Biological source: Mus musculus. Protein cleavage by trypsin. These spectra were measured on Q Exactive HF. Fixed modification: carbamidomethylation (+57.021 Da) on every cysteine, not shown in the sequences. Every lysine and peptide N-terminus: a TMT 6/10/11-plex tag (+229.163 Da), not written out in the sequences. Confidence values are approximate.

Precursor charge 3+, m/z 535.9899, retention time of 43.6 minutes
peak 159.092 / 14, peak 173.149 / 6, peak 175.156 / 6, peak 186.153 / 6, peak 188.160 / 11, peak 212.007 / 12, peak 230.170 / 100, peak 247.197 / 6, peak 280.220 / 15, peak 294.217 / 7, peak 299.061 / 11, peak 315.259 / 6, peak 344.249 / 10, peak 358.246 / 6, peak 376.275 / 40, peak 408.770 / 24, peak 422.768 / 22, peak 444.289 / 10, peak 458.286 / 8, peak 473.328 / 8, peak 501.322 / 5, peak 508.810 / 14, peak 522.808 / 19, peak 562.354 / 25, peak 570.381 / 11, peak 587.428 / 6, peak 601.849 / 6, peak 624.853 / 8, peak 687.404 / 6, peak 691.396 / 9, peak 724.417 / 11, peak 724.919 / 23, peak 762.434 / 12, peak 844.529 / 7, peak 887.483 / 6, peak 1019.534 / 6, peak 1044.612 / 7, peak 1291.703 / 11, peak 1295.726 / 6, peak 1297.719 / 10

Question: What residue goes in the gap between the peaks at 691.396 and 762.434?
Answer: Difference 71.038, in line with alanine (A) (residue mass 71.037).

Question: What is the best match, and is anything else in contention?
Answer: KQEAEWK
Reliability: 0.99

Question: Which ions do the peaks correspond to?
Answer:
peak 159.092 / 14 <immonium W>, peak 173.149 / 6 <unknown>, peak 175.156 / 6 <unknown>, peak 186.153 / 6 <unknown>, peak 188.160 / 11 <unknown>, peak 212.007 / 12 <unknown>, peak 230.170 / 100 <cleaved tag>, peak 247.197 / 6 <unknown>, peak 280.220 / 15 <unknown>, peak 294.217 / 7 <b1²⁺>, peak 299.061 / 11 <unknown>, peak 315.259 / 6 <unknown>, peak 344.249 / 10 <unknown>, peak 358.246 / 6 <b2²⁺>, peak 376.275 / 40 <y1>, peak 408.770 / 24 <unknown>, peak 422.768 / 22 <b3²⁺>, peak 444.289 / 10 <unknown>, peak 458.286 / 8 <b4²⁺>, peak 473.328 / 8 <unknown>, peak 501.322 / 5 <unknown>, peak 508.810 / 14 <unknown>, peak 522.808 / 19 <b5²⁺>, peak 562.354 / 25 <y2>, peak 570.381 / 11 <unknown>, peak 587.428 / 6 <b1>, peak 601.849 / 6 <unknown>, peak 624.853 / 8 <unknown>, peak 687.404 / 6 <unknown>, peak 691.396 / 9 <y3>, peak 724.417 / 11 <unknown>, peak 724.919 / 23 <unknown>, peak 762.434 / 12 <y4>, peak 844.529 / 7 <b3>, peak 887.483 / 6 <unknown>, peak 1019.534 / 6 <y6>, peak 1044.612 / 7 <b5>, peak 1291.703 / 11 <unknown>, peak 1295.726 / 6 <unknown>, peak 1297.719 / 10 <unknown>

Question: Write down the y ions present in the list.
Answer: y1, y2, y3, y4 and y6.

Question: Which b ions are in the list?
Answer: b1, b2, b3, b4 and b5.

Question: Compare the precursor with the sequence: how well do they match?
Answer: The calculated m/z is 535.9904, so the error is -1.0 ppm.

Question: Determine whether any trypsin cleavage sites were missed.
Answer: 1 skipped, after K1.